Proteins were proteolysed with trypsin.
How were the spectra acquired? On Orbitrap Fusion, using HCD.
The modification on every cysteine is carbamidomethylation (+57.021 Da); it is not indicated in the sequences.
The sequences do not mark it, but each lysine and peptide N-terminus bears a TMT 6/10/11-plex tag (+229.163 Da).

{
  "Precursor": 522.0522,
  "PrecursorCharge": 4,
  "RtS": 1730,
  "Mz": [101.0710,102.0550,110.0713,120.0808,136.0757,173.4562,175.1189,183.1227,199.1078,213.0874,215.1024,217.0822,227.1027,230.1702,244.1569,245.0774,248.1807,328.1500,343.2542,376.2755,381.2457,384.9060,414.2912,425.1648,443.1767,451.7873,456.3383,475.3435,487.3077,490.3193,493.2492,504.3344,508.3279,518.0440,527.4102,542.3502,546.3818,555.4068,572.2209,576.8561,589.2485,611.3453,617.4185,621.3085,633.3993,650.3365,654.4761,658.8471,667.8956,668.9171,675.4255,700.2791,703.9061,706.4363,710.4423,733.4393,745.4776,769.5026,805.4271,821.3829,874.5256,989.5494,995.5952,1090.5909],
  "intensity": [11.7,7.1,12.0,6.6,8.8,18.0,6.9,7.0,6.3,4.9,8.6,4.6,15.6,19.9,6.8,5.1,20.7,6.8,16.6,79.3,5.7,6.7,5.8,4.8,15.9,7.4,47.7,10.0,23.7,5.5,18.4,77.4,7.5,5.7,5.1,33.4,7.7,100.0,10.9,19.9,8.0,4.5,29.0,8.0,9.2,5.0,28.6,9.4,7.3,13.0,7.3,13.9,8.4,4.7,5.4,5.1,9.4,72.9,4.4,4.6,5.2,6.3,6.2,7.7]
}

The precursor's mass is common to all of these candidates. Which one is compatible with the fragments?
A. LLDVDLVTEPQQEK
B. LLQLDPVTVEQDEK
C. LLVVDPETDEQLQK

Option: C; peptide: LLVVDPETDEQLQK. Matched fragment ions of the b and y series: 3 for A, 3 for B and 14 for C.

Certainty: 0.99
Peak assignments:
ion	m/z
b3	555.4068
y1	376.2755
y2	504.3344
b5	769.5026
b2	456.3383
y3	617.4185
b4	654.4761
y2-NH3	487.3077
tag ion	230.1702
b1	343.2542
internal DPET	443.1767
internal PE	227.1027
internal PETDEQ	700.2791
imm Q	101.0710
internal PETDE	572.2209
y9^2	658.8471
y4	745.4776
internal VD	215.1024
y7	1090.5909
imm E	102.0550
internal PET	328.1500
y2-NH3^2	244.1569
y6	989.5494
internal PE-CO	199.1078
b7	995.5952
y5	874.5256
a3	527.4102
internal DE	245.0774
y9-NH3^2	650.3365
internal DP	213.0874
internal TD	217.0822